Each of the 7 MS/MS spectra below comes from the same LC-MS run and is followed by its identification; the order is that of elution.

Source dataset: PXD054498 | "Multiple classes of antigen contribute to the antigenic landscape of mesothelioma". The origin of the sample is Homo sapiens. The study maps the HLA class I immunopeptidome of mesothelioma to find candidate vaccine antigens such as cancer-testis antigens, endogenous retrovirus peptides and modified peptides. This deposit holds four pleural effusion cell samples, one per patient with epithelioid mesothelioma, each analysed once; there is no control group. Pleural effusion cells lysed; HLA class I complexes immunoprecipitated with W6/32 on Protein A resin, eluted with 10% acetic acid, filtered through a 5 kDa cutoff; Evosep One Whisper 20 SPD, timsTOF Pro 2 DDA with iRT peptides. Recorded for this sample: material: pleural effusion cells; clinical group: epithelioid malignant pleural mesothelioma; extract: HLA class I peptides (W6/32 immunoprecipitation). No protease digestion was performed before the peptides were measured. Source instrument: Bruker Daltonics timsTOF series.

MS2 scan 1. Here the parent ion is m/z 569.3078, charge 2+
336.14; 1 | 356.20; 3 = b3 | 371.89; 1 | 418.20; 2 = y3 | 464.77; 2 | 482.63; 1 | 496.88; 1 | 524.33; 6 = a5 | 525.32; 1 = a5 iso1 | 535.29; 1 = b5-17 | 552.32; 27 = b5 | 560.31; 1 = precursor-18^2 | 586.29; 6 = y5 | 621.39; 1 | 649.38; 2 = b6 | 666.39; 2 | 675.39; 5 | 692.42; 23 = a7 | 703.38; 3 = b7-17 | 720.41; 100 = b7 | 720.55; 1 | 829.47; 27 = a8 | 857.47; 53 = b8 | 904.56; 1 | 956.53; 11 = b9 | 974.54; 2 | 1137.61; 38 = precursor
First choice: RAQPVPAHVY 99%
Bonds covered: 6 of 9 | Source protein: Protein FAM161B (FAM161B, Q96MY7)

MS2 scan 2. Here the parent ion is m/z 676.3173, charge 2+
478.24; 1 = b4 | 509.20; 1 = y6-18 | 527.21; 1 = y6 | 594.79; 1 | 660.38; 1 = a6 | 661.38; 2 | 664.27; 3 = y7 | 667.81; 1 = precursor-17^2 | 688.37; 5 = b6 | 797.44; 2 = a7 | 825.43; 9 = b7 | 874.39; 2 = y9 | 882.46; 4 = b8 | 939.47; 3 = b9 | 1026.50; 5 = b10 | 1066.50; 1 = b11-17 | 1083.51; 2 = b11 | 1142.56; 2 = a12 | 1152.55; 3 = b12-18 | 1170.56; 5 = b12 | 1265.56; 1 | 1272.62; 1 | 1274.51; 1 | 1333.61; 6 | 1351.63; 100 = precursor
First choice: RAYSPLHGGSGSY 99%
Bonds covered: 8 of 12 | Source protein: Store-operated calcium entry-associated regulatory factor (SARAF, Q96BY9)

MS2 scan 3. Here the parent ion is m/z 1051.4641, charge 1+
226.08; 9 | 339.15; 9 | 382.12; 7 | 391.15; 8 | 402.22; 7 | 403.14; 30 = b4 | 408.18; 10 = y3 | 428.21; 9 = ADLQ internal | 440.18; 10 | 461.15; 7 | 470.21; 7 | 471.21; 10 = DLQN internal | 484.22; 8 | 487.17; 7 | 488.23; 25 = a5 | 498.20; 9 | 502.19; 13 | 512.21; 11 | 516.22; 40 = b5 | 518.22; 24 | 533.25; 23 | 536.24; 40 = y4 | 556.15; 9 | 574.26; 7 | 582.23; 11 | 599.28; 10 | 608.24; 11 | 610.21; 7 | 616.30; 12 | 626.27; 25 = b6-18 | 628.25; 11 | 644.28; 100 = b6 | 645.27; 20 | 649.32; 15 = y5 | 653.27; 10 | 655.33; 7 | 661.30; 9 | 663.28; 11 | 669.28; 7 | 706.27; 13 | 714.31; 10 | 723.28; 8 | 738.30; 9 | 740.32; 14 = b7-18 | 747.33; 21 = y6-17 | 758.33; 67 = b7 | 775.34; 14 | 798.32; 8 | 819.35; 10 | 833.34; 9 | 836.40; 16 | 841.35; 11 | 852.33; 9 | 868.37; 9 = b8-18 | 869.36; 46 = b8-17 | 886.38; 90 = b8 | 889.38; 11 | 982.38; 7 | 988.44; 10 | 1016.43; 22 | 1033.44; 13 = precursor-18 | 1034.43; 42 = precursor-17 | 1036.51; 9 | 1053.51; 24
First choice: SEADLQNQF 99%
Bonds covered: 5 of 8 | Source protein: Nucleolar protein 8 (NOL8, Q76FK4)

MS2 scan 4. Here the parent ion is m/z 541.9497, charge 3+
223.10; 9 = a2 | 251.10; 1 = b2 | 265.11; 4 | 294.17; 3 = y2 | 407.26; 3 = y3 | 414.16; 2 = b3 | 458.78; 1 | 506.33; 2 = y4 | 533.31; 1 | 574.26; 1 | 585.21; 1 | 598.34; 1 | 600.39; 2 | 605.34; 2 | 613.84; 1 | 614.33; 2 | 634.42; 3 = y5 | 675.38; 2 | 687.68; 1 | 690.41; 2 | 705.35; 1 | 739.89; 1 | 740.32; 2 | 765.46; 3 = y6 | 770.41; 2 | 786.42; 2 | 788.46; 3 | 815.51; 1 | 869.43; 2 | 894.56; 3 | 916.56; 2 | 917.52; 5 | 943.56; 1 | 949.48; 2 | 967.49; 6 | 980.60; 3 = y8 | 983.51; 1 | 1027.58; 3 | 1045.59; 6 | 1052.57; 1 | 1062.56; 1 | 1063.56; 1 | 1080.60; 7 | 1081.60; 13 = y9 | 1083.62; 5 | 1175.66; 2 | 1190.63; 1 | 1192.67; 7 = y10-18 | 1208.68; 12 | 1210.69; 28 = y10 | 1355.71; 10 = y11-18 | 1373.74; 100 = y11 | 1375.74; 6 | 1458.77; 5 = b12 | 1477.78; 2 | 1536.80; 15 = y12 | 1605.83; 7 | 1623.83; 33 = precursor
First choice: SYYETSKMKVLKF 99%
Bonds covered: 11 of 12 | Source protein: Melanoma-associated antigen D2 (MAGED2, Q9UNF1)

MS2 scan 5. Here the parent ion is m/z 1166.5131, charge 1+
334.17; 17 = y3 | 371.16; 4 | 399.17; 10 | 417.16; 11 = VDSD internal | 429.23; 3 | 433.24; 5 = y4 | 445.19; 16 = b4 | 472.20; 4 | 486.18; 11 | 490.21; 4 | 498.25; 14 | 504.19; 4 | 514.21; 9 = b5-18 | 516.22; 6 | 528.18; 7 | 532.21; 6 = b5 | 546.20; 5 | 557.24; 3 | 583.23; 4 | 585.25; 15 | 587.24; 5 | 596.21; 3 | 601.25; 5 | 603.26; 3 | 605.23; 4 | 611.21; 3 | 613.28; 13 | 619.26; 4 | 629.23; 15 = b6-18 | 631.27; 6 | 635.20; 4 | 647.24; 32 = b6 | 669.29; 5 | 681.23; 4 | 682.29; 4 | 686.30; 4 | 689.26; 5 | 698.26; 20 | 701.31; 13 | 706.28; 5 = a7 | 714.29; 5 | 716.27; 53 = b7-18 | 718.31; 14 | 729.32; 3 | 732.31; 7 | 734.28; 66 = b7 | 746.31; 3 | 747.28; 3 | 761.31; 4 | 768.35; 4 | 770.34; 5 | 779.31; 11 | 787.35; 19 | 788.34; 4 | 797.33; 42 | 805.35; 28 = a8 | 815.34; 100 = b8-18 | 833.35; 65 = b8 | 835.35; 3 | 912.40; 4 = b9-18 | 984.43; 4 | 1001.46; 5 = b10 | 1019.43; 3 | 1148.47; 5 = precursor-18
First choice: TEVDSDSVPAF 99%
Bonds covered: 6 of 10 | Source protein: Cyclin-dependent kinase inhibitor 1C (CDKN1C, P49918)

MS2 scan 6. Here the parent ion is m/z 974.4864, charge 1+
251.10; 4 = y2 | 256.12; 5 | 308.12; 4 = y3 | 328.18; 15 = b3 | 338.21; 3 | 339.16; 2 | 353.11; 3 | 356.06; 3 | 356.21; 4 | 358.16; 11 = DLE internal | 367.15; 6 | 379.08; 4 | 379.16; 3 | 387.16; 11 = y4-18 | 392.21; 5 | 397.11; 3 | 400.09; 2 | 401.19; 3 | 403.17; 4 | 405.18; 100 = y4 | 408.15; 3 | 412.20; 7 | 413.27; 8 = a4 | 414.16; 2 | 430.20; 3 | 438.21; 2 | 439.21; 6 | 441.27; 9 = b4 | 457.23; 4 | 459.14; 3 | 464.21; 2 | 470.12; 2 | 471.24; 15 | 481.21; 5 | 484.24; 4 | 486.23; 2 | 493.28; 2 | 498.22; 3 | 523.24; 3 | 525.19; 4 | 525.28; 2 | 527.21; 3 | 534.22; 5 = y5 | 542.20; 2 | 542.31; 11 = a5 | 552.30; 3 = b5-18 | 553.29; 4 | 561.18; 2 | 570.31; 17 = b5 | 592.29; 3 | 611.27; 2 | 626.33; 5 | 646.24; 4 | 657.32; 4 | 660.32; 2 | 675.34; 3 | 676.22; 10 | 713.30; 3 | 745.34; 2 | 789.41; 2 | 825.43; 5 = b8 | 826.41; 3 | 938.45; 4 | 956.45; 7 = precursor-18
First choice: LVDLEPGTM 99%
Bonds covered: 6 of 8

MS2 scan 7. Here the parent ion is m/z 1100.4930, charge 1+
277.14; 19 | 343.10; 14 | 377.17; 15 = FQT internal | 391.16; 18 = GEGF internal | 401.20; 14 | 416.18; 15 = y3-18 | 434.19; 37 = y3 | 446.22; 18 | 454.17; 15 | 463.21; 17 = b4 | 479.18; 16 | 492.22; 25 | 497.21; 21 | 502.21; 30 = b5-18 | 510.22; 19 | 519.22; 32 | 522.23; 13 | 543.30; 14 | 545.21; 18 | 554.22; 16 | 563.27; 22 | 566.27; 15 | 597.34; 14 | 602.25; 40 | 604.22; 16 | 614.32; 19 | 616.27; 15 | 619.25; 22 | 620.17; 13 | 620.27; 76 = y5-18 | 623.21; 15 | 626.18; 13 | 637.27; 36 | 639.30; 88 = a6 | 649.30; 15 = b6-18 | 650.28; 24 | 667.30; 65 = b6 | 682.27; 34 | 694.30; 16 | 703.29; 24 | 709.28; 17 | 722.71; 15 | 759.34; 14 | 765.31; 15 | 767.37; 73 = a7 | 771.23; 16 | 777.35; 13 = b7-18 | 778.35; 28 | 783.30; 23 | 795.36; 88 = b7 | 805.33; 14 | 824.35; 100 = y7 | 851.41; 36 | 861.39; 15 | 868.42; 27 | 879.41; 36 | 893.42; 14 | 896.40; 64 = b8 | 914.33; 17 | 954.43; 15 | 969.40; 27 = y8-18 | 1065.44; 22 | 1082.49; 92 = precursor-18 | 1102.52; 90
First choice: IYGEGFQTW 99%
Bonds covered: 5 of 8 | Source protein: Alpha-1,2-mannosyltransferase ALG9 (ALG9, Q9H6U8)